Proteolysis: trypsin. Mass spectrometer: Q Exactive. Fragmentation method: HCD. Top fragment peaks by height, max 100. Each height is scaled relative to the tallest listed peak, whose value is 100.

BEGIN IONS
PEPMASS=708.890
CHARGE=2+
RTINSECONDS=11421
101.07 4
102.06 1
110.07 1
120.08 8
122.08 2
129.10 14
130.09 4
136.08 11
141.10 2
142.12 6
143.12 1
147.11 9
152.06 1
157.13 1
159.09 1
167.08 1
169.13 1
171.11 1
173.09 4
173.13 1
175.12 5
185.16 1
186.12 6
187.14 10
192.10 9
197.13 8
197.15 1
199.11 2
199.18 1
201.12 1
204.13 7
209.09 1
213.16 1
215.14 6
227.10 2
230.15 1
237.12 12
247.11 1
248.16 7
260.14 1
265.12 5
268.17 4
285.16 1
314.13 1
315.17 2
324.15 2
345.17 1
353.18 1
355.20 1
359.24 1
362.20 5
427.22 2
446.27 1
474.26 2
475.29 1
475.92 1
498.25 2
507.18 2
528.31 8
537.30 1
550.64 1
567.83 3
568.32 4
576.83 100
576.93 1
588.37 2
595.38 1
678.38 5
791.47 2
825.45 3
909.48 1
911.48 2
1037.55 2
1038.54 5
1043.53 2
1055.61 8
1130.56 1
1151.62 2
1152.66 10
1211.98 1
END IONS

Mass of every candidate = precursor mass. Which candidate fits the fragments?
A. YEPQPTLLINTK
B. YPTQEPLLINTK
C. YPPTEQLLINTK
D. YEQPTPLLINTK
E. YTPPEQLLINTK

E

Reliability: 99%
Fragment annotation:
101.07	imm(Q)
102.06	imm(E)
129.10	y1-H2O
130.09	y1-NH3
136.08	imm(Y)
147.11	y1
171.11	int(TP-CO)
199.11	int(TP)
209.09	int(PE-H2O)
227.10	int(PE)
230.15	y2-H2O
237.12	a2
247.11	b2-H2O
248.16	y2
265.12	b2
324.15	int(PPE)
345.17	y3-NH3
362.20	y3
475.29	y4
528.31	y9²⁺
567.83	y10-H2O²⁺
568.32	y10-NH3²⁺
576.83	y10²⁺
588.37	y5
1038.54	b9-NH3
1055.61	y9
1152.66	y10
Apparently also in the isolation window: ITASTPSELAIQENAHVLAR, 3+, precursor 707.71. Ions: y1 175.12, b2 215.14, y3 359.24, b5 474.26, y8 909.48, y9 1037.55